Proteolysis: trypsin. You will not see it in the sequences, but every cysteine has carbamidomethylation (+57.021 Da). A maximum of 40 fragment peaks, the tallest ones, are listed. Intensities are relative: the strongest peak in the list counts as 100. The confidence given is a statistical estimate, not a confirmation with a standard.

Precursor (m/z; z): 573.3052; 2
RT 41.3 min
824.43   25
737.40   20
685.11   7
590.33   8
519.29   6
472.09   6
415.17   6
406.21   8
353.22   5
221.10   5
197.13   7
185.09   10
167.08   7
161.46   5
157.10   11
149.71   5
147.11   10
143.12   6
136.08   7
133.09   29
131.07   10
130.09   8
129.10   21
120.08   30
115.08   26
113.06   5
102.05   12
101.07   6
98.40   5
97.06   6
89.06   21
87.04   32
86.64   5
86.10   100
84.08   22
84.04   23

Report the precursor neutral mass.
M = (m/z − 1.00728) × 2 = 1144.596 Da.

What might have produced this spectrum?
(pyro)-QIPSFAICVK [very high]

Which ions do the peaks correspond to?
a1: 84.04
immonium K-NH3: 84.08
immonium L/I: 86.10
immonium Q: 101.07
immonium F: 120.08
y1-H2O: 129.10
y1-NH3: 130.09
y1: 147.11
int(PS-CO): 157.10
int(PS-H2O): 167.08
int(PS): 185.09
a2: 197.13
y3: 406.21
y4: 519.29
y5: 590.33
y6: 737.40
y7: 824.43

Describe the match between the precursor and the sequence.
Calculated m/z 573.3048 implies an error of +0.7 ppm.

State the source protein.
Endoribonuclease VapD (ECC12_05445, A0A086RPJ5, Helicobacter pylori), residues 65 to 74; the same sequence is also encoded elsewhere (other genes: 1).